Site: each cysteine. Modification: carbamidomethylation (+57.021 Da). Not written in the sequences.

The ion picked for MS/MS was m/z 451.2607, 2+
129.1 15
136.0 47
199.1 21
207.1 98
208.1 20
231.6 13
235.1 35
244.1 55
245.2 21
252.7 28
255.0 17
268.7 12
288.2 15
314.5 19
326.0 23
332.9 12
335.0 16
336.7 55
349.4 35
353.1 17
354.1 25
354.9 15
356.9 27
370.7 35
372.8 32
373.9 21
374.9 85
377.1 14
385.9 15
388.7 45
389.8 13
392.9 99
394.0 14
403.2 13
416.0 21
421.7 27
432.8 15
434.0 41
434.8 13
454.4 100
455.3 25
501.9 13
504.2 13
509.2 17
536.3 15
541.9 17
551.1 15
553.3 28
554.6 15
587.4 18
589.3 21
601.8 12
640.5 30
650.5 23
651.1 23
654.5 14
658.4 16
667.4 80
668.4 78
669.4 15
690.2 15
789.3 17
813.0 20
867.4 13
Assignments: [(244.1, "y2+"), (454.4, "y4+"), (553.3, "y5+"), (667.4, "y6+"), (416.0, "y7++"), (235.1, "b2+"), (349.4, "b3+"), (658.4, "b6+"), (129.1, "y1-H2O+"), (536.3, "y5-NH3+"), (207.1, "a2+"), (136.0, "Imm-Y"), (455.3, "y4+ M+1")]
ID: AYNVPLPK
How sure: 0.99
Calculated monoisotopic mass: 900.5069 Da
Precursor mass error: -0.1 ppm
Matched intensity: 32%
Protein: MICOS complex subunit MIC60 (IMMT, Q16891)
Location: 94-101
Measured neutral mass: 900.507 Da
Termini: one end was not made by the enzyme

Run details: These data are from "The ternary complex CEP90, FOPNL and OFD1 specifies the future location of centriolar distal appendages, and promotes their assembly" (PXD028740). organism=Homo sapiens. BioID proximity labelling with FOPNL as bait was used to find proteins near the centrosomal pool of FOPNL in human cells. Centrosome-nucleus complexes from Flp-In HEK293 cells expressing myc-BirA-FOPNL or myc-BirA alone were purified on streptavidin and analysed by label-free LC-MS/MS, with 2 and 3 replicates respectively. Conditions of this sample: strain: HEK293 Flp-In T-REx; material: centrosome-nucleus complexes; extract: streptavidin pull-down (BioID). Digestion: trypsin. Spectra were recorded on Orbitrap Fusion using CID fragmentation. Fragments were measured at unit resolution, so match them within 0.5 m/z.